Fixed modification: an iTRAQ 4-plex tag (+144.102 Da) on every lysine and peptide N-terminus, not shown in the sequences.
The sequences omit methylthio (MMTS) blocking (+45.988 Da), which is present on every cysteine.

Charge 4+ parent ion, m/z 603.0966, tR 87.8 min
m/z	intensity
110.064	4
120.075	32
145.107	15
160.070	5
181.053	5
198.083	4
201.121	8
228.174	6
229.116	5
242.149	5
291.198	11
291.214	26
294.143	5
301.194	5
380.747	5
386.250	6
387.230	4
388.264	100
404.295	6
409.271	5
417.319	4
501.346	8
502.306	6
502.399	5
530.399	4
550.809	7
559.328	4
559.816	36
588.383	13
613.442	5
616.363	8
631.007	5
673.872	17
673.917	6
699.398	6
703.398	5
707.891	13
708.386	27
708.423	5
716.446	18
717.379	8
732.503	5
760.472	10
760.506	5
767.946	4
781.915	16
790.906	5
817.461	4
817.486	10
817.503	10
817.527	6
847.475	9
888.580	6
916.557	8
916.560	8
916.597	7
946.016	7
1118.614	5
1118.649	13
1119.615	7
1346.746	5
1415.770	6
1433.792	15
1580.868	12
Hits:
1. KLTEGVSDLDSFLQSLPK, probability 99%
Molecular formula: C100[13C]9H181N24[15N]3O33
Calculated monoisotopic mass: 2408.3528 Da
Intensity explained: 63%
Bond coverage: 15 of 17
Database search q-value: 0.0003
Neutral mass: 2408.357 Da
Order taken from the database: K1-L2, T3-E4
Peak annotations: y2 (388.264), b8++ (559.816), b11-H2O++ (708.386), y1 (291.214), y5 (716.446), b10++ (673.872), b12-H2O++ (781.915), b11 (1433.792), y4 (588.383), b12 (1580.868), b5 (817.503), b4 (760.472), b13++ (847.475), b9++ (616.363), int. SL (201.121), y3 (501.346), b11++ (717.379), b6 (916.560), b8-H2O++ (550.809), b15-H2O++ (946.016), a6 (888.580), b11-H2O (1415.770), b7++ (502.306), int. LQ (242.149), int. DL (229.116), a2 (502.399), b8 (1118.614), b10 (1346.746), b4++ (380.747), b2 (530.399)

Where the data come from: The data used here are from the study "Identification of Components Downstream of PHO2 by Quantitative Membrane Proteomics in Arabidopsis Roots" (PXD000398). Sample: Arabidopsis thaliana. The study searched for proteins downstream of the ubiquitin-conjugating enzyme PHO2 in Arabidopsis roots. It used iTRAQ-labelled quantitative membrane proteomics, comparing wild type and the pho2 mutant under two phosphate growth conditions, with SCX-fractionated replicate sets. Cleavage enzyme: trypsin. Instrument | TripleTOF 5600.